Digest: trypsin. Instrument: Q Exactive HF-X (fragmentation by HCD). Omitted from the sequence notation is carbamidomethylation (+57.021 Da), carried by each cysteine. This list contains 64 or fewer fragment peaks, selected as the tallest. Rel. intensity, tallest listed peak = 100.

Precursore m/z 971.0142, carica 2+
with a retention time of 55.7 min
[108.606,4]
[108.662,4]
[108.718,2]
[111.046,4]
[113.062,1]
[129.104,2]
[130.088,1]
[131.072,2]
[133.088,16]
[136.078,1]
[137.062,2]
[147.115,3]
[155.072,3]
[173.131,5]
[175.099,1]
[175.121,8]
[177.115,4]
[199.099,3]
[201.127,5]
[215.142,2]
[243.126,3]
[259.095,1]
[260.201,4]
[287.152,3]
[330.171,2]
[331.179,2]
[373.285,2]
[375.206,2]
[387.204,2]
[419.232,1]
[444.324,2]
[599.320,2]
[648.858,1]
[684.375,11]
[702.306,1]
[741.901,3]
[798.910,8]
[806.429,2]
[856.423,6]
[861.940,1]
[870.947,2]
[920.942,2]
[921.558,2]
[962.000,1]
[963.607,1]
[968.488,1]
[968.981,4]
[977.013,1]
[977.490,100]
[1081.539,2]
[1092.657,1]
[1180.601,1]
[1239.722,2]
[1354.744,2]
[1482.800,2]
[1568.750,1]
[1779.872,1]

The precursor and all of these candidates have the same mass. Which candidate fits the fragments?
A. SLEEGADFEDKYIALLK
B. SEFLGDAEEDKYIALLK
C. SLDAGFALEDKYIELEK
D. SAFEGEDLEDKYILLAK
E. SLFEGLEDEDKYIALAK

The answer is SLEEGADFEDKYIALLK, option A. b and y ions with a match: 13 for A, 4 for B, 3 for C, 2 for D and 4 for E.

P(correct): 99%
Assignments:
y(1) 147.115
y(2) 260.201
y(3) 373.285
y(4) 444.324
y(8) 963.607
y(9) 1092.657
y(10) 1239.722
y(11) 1354.744
y(13) 1482.800
y(13)++ 741.901
y(14)++ 806.429
y(15)++ 870.947
b(2) 201.127
b(3) 330.171
b(7) 702.306
b(14) 1568.750
y(1)-H2O 129.104
y(1)-NH3 130.088
y(15)-H2O++ 861.940
a(2) 173.131
parent-H2O++ 962.000
imm. Y 136.078